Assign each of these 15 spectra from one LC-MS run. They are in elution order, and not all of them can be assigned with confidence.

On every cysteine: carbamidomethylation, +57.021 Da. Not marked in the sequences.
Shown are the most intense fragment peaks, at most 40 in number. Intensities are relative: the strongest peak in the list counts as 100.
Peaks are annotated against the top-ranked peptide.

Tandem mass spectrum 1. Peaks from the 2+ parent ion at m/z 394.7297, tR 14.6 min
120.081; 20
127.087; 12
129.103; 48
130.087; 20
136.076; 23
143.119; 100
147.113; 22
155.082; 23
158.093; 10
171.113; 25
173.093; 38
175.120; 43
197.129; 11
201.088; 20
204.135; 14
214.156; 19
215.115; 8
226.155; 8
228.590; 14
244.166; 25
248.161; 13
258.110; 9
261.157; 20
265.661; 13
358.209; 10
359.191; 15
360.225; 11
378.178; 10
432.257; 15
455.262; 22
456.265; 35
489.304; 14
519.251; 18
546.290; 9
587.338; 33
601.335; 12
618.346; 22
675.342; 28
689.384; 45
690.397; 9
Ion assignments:
147.113: y1 +K
248.161: y2 +T
489.304: y4 +LQ
618.346: y5 +E
689.384: y6 +A
171.113: b2 +VA
129.103: y1-H2O
130.087: y1-NH3
358.209: y3-H2O
359.191: y3-NH3
143.119: a2
Candidate: VAELQTK
Confidence: 0.99

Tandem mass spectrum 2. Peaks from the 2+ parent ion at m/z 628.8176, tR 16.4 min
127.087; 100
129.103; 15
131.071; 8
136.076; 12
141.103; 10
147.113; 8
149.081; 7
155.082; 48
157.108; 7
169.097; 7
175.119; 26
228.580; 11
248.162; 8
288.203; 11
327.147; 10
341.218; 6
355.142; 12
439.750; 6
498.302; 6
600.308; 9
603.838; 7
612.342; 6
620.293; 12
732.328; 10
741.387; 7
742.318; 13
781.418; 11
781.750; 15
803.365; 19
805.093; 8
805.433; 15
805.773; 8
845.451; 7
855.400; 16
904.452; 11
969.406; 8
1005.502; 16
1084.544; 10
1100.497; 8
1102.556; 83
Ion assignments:
147.113: y1 +K
248.162: y2 +T
498.302: y4 +HI
741.387: y6 +NE
904.452: y7 +Y
1005.502: y8 +T
1102.556: y9 +P
600.308: y10 2+ +P
155.082: b2 +GP
129.103: y1-H2O
1084.544: y9-H2O
127.087: a2
742.318: internal-PTYNEH
136.076: Imm-Y
Candidate: GPPTYNEHITK
Confidence: 0.99

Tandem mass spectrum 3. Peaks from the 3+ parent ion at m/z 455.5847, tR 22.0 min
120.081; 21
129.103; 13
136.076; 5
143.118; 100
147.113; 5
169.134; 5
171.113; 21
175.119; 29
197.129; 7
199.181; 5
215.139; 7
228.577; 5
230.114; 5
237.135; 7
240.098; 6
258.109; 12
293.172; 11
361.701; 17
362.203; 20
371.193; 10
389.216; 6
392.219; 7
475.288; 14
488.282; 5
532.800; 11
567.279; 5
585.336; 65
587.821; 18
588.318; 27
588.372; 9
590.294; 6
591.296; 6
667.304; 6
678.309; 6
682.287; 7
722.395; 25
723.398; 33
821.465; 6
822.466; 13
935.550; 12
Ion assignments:
147.113: y1 +K
475.288: y4 +SLQ
588.372: y5 +L
678.309: b5
129.103: y1-H2O
136.076: Imm-Y
Candidate: KYEEQVLSLQK
Confidence: 0.90
Likely also present: AVQELVHPVVDR, charge 3, m/z 454.59; its peaks: b2 171.113, y1 175.119, y3 389.216, y4 488.282, y5 585.336, y6 722.395, y7 821.465

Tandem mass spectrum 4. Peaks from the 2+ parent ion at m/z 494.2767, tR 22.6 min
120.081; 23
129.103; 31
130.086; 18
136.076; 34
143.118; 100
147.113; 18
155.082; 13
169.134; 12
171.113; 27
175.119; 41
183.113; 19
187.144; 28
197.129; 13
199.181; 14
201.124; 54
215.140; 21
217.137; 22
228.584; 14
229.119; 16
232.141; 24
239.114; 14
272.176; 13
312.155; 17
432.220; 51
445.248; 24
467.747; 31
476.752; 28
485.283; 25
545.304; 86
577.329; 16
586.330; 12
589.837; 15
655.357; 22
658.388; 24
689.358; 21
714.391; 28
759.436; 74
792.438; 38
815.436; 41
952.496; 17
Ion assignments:
175.119: y1 +R
232.141: y2 +G
432.220: y4 +AE
545.304: y5 +L
658.388: y6 +I
759.436: y7 +T
229.119: b2 +EV
312.155: b3-H2O
201.124: a2
Candidate: EVTILAEGR
Confidence: 0.99

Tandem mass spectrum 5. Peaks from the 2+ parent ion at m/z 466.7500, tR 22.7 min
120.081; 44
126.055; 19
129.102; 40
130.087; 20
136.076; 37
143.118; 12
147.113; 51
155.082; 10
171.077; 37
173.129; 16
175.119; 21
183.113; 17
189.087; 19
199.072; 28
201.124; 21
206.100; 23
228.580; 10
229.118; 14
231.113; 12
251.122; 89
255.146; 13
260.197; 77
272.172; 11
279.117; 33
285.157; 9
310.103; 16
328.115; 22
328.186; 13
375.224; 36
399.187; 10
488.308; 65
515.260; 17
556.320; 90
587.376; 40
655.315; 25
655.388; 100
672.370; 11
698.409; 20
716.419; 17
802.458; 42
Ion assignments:
147.113: y1 +K
260.197: y2 +L
375.224: y3 +D
488.308: y4 +L
587.376: y5 +V
716.419: y6 +E
129.102: y1-H2O
130.087: y1-NH3
698.409: y6-H2O
199.072: b2-H2O
328.115: b3-H2O
189.087: a2
328.186: internal-VLD
Candidate: ESEVLDLK
Confidence: 0.99

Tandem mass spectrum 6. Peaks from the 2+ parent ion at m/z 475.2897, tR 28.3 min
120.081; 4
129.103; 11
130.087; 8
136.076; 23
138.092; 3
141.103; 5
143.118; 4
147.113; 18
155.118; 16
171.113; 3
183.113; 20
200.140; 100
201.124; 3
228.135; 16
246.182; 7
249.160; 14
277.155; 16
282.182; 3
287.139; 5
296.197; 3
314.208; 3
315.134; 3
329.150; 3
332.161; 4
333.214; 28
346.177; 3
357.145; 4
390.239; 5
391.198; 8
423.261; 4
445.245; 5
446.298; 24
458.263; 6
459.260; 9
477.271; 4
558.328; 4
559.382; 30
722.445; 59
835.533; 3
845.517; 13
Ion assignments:
147.113: y1 +K
246.182: y2 +V
333.214: y3 +S
446.298: y4 +I
559.382: y5 +I
722.445: y6 +Y
835.533: y7 +L
228.135: b2 +NL
391.198: b3 +Y
129.103: y1-H2O
130.087: y1-NH3
200.140: a2
183.113: internal-IS-H2O
201.124: internal-IS
249.160: internal-LY-CO
277.155: internal-LY
296.197: internal-IIS-H2O
314.208: internal-IIS
390.239: internal-LYI
477.271: internal-YIIS
136.076: Imm-Y
Candidate: NLYIISVK
Confidence: 0.99

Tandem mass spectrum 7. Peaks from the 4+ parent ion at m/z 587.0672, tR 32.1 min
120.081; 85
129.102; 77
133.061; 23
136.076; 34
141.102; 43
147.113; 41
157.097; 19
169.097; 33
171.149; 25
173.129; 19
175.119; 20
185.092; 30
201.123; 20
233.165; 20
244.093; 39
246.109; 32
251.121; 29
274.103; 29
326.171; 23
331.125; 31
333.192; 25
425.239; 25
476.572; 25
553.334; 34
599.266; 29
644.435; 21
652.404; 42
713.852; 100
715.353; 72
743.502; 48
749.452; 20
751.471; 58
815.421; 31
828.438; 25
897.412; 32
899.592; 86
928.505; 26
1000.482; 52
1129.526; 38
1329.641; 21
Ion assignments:
147.113: y1 +K
333.192: y2 +W
715.353: y6
828.438: y7 +L
1000.482: y9 +GD
1129.526: y10 +E
1329.641: y12 +SL
713.852: y13 2+ +P
652.404: b6
751.471: b7 +V
129.102: y1-H2O
171.149: a2
246.109: internal-GST
326.171: internal-PLD
425.239: internal-PLDV
599.266: internal-PSLEGD
Candidate: VVKPLDVPAPSLEGDLGSTHWK
Confidence: 0.90

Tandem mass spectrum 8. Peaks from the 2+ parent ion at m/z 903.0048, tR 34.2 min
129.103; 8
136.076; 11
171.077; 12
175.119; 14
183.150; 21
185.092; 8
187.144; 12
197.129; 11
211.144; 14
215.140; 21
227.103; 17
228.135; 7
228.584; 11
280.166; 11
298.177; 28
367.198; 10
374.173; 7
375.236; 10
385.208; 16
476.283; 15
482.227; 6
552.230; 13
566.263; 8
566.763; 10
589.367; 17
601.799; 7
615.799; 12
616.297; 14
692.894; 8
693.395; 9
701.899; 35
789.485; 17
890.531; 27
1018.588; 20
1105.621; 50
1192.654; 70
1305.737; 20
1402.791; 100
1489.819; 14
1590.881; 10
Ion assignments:
175.119: y1 +R
375.236: y3 +SL
476.283: y4 +T
589.367: y5 +L
789.485: y7 +SI
890.531: y8 +T
1018.588: y9 +Q
1105.621: y10 +S
1192.654: y11 +S
1305.737: y12 +L
1402.791: y13 +P
701.899: y13 2+
1489.819: y14 +S
1590.881: y15 +T
215.140: b2 +LT
692.894: y13-H2O 2+
197.129: b2-H2O
298.177: b3-H2O
385.208: b4-H2O
187.144: a2
183.150: internal-PL-CO
185.092: internal-SP
211.144: internal-PL
693.395: y13-H2O 2+ iso1
Candidate: LTTSPLSSQTSILTSLR
Confidence: 0.99

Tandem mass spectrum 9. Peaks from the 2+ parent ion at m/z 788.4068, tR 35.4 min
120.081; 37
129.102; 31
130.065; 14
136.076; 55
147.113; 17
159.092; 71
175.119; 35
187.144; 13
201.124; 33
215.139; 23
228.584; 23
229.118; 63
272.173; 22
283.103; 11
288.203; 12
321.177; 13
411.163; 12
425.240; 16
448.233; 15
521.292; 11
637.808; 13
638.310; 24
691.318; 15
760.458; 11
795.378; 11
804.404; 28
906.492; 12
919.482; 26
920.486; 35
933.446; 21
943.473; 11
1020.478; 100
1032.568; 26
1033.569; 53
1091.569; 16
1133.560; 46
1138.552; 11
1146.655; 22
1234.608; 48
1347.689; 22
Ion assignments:
175.119: y1 +R
448.233: y4 +MAA
691.318: y6 +QD
804.404: y7 +L
933.446: y8 +E
1020.478: y9 +S
1133.560: y10 +L
1234.608: y11 +T
1347.689: y12 +L
229.118: b2 +VE
425.240: b4-H2O
201.124: a2
187.144: internal-LT-CO
215.139: internal-LT
Candidate: VELTLSELQDMAAR
Confidence: 0.99

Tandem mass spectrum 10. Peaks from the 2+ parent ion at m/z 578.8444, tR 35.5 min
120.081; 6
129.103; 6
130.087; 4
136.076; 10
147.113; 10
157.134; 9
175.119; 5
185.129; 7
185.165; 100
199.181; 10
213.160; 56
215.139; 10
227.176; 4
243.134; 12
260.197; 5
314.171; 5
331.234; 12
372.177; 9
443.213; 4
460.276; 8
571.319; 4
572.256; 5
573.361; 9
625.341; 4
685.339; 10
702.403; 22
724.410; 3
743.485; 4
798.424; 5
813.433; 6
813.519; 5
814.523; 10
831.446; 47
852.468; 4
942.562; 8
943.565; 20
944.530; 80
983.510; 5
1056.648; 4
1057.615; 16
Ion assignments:
147.113: y1 +K
260.197: y2 +L
331.234: y3 +A
460.276: y4 +E
573.361: y5 +L
702.403: y6 +E
831.446: y7 +E
944.530: y8 +L
1057.615: y9 +L
213.160: b2 +VL
129.103: y1-H2O
130.087: y1-NH3
813.433: y7-H2O
185.165: a2
199.181: internal-LL-CO
215.139: internal-LE-CO
227.176: internal-LL
243.134: internal-LE
314.171: internal-LEA
372.177: internal-LEE
443.213: internal-ELEA
Candidate: VLLEELEALK
Confidence: 0.99
Likely also present: ALVTGYFMQVAHLER, charge 3, m/z 578.97; its peaks: y1 175.119, b2 185.129, y5 625.341, y6 724.410, y7 852.468, y8 983.510

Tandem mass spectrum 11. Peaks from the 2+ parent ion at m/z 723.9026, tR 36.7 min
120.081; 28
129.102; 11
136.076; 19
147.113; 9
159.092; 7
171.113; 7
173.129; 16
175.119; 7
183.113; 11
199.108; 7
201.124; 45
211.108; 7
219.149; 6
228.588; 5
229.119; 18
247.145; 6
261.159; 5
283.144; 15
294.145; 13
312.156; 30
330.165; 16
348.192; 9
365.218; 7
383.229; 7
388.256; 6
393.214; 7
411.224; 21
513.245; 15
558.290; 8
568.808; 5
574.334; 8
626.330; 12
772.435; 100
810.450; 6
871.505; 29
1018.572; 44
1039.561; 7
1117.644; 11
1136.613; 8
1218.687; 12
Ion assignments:
147.113: y1 +K
388.256: y3 +QL
574.334: y4 +W
871.505: y7 +VPT
1018.572: y8 +F
1117.644: y9 +V
1218.687: y10 +T
229.119: b2 +EV
330.165: b3 +T
129.102: y1-H2O
211.108: b2-H2O
312.156: b3-H2O
411.224: b4-H2O
558.290: b5-H2O
201.124: a2
171.113: internal-PT-CO
199.108: internal-PT
219.149: internal-VF-CO
247.145: internal-VF
348.192: internal-TVF
513.245: internal-PTWQ
626.330: internal-PTWQL
120.081: Imm-F
159.092: Imm-W
Candidate: EVTVFVPTWQLK
Confidence: 0.99

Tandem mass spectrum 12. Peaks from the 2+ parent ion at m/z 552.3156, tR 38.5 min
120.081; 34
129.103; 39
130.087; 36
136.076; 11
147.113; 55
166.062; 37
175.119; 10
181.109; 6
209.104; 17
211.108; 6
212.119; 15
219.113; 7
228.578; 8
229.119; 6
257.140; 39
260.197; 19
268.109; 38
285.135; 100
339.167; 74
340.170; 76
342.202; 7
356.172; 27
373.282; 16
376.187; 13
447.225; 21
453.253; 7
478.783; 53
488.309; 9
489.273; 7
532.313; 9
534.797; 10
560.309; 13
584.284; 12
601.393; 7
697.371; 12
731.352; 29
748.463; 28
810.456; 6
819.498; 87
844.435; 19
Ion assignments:
147.113: y1 +K
260.197: y2 +L
373.282: y3 +L
488.309: y4 +D
601.393: y5 +L
748.463: y6 +F
819.498: y7 +A
478.783: y8 2+ +H
285.135: b2 +FH
356.172: b3 +A
731.352: b6 +FLD
844.435: b7 +L
129.103: y1-H2O
130.087: y1-NH3
257.140: a2
181.109: internal-HA-CO
209.104: internal-HA
219.113: internal-AF
229.119: internal-LD
342.202: internal-LDL
376.187: internal-FLD
447.225: internal-AFLD
489.273: internal-FLDL
120.081: Imm-F
Candidate: FHAFLDLLK
Confidence: 0.99

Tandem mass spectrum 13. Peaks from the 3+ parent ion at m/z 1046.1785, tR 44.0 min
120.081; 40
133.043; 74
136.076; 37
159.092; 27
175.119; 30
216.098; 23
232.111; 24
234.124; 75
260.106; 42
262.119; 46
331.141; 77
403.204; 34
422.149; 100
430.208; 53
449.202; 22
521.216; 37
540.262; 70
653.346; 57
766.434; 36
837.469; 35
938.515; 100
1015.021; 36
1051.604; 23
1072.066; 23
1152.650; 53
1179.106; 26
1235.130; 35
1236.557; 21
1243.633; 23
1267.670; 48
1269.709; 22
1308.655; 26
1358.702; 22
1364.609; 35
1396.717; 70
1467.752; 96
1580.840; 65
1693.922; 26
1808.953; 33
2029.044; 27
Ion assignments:
175.119: y1 +R
403.204: y3 +NN
540.262: y4 +H
653.346: y5 +L
766.434: y6 +L
837.469: y7 +A
938.515: y8 +T
1051.604: y9 +I
1152.650: y10 +T
1267.670: y11 +D
1396.717: y12 +E
1467.752: y13 +A
1580.840: y14 +L
1693.922: y15 +I
1808.953: y16 +D
2029.044: y18 +GY
1015.021: y18 2+
1179.106: y21 2+ +SQI
1308.655: y23 2+ +MQ
262.119: b2 +NF
422.149: b3 +C
521.216: b4 +V
234.124: a2
216.098: internal-QS
232.111: internal-CV-CO
260.106: internal-CV
449.202: internal-IGYD
120.081: Imm-F
133.043: Imm-C(cam)
136.076: Imm-Y
Candidate: NFCVMQSQIGYDILAEDTITALLHNNR
Confidence: 0.99

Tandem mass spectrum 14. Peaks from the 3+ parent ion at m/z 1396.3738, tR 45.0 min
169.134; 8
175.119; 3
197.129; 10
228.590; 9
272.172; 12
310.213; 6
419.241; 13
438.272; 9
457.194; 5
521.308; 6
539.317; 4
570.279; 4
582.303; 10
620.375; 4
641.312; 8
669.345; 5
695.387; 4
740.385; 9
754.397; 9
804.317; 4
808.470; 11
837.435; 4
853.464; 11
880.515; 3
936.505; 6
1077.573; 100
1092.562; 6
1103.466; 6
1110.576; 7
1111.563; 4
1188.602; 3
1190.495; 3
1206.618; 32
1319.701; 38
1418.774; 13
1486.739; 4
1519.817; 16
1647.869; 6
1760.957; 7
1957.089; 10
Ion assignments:
175.119: y1 +R
272.172: y2 +P
419.241: y3 +F
582.303: y4 +Y
695.387: y5 +L
808.470: y6 +L
1077.573: y9 +PGD
1206.618: y10 +E
1319.701: y11 +L
1418.774: y12 +V
1519.817: y13 +T
1647.869: y14 +Q
1760.957: y15 +L
1957.089: y17 +PV
197.129: b2 +VP
669.345: b6
740.385: b7 +A
853.464: b8 +L
1486.739: b14
1188.602: y10-H2O
936.505: b9-H2O
1110.576: b11-H2O
169.134: a2
310.213: internal-PVL
438.272: internal-PVLQ
457.194: internal-PTEE
539.317: internal-PVLQT
570.279: internal-PTEEL
641.312: internal-PTEELA
Candidate: VPTEELALTSSPNFSQDDLGEPVLQTVLEPGDLLYFPR
Confidence: 0.99

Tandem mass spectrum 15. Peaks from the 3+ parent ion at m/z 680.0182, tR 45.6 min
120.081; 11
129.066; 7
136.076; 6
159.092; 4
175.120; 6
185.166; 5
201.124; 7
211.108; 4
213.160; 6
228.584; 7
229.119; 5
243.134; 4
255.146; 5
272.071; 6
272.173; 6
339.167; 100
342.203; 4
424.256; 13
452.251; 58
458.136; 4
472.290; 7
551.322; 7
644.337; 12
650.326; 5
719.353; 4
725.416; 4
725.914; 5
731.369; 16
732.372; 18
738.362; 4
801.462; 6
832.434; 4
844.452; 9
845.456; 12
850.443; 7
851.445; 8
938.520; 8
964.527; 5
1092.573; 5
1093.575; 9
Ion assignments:
175.120: y1 +R
801.462: y8
938.520: y9 +H
725.416: y14 2+
272.071: b2-H2O
458.136: b4-H2O
725.914: y14 2+ iso1
Candidate: ECEGLVDALLHALQSAVGR
Confidence: 0.60

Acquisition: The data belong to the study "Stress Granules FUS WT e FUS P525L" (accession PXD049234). This one is from Homo sapiens. The study characterises the protein content of stress granules in a neural human cell model carrying wild-type FUS or the ALS-linked FUS P525L mutant. Stress granules induced by arsenite were immunoprecipitated through GFP-tagged G3BP1, with beads-only controls, in triplicate. Recorded for this sample: material: stress granule immunoprecipitate; genotype: FUS wild type; treatment: anti-GFP pull-down (GFP-G3BP1); stress: sodium arsenite 0.5 mM. Peptides were generated by digestion with trypsin. For these measurements the instrument was Orbitrap Exploris 480 and fragmentation was done by HCD.